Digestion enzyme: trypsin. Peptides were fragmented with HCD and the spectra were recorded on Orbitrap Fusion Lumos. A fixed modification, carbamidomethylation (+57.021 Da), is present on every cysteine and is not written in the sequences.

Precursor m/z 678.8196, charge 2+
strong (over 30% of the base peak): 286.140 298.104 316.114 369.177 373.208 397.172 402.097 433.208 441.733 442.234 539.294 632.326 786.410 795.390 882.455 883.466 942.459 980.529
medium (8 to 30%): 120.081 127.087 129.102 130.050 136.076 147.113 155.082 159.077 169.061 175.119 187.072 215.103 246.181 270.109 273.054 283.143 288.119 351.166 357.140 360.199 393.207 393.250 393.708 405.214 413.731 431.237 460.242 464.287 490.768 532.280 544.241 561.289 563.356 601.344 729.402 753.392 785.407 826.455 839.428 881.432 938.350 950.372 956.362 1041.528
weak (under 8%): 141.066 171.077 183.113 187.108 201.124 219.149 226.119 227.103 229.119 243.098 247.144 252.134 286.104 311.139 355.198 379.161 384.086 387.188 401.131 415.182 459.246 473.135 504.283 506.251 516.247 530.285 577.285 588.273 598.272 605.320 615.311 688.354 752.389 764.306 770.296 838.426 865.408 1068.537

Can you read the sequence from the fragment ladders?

In neutral form, the 2+ precursor at m/z 678.8196 has a mass of 1355.625 Da.

Here is the y series, read from the C-terminus and starting from water plus a proton (19.018):
y1 147.113: +128.095 = K
y3 373.208: +226.095 = a gap that may be E + P (this step gives no order)
y4 460.242: +87.034 = S
y5 561.289: +101.047 = T
y6 632.326: +71.037 = A
y7 795.390: +163.064 = Y
y8 942.459: +147.069 = F
y9 1041.528: +99.069 = V
Step from the last y ion to MH+: 315.10 = a gap that may be E + W (this step gives no order)

From the N-terminus, the b series, with one proton (1.007) as its origin:
b 187.072: +186.065 = a gap that may be W, or A + D, or E + G (this step gives no order)
b 316.114: +129.042 = E
b 415.182: +99.068 = V

The steps fix [186.065]EVFYATS[226.095]K, where a mass stands for residues that they leave open.

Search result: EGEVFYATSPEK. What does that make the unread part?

186.065: EG, 186.064 by calculation
226.095: PE, 226.095 by calculation
The peptide's calculated mass is 1355.625 Da.

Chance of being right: 99%
Identified fragments:
942.459 → y8
795.390 → y7
442.234 → y4-H2O
373.208 → y3
286.140 → GEV internal
632.326 → y6
433.208 → GEVF internal
316.114 → b3
397.172 → b4-H2O
298.104 → b3-H2O
460.242 → y4
561.289 → y5
1041.528 → y9
187.072 → b2
169.061 → b2-H2O
159.077 → a2
147.113 → y1
544.241 → b5-H2O
120.081 → imm(F)
288.119 → a3
136.076 → imm(Y)
129.102 → y1-H2O
387.188 → a4
415.182 → b4
355.198 → y3-H2O